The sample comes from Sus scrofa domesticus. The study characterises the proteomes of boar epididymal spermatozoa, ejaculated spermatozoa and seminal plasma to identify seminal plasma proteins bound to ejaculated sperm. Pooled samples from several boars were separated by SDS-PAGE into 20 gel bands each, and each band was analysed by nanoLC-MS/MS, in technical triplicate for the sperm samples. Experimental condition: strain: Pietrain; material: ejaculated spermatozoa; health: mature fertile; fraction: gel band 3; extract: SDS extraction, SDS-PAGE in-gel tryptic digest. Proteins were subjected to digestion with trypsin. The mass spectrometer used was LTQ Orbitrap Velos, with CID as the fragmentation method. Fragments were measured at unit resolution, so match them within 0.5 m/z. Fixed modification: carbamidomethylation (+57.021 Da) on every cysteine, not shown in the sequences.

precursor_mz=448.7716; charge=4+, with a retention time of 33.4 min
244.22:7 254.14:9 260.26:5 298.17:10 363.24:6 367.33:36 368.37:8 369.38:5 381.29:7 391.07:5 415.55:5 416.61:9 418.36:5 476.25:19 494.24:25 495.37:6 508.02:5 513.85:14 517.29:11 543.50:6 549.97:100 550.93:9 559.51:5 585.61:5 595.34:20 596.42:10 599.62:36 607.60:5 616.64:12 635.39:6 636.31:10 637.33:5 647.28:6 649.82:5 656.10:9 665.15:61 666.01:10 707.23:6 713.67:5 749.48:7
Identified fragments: y2 +PK at 244.22, y3 +H at 381.29, y4 +I at 494.24, y5 +T at 595.34, y5++ at 298.17, y11++ at 616.64, y12++ +P at 665.15, y13++ +P at 713.67, y14+++ +L at 513.85, b2 +RP at 254.14, b3 +L at 367.33, b10++ at 549.97, b11++ +V at 599.62, b12++ +T at 649.82, b14+++ +IH at 517.29, y3-H2O at 363.24, y12-H2O++ at 656.10, y13+++ or y4-H2O at 476.25, b3 M+1 at 368.37, y4 M+1 at 495.37, y5 M+1 at 596.42
Best hit: RPLPPLRGPNVTIHPK 99%
Molecular formula: C82H138N26O19 | Calculated monoisotopic mass: 1791.0632 Da | Precursor error: -3.3 ppm | Share of listed intensity explained: 78% | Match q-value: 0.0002 | Precursor neutral mass: 1791.057 Da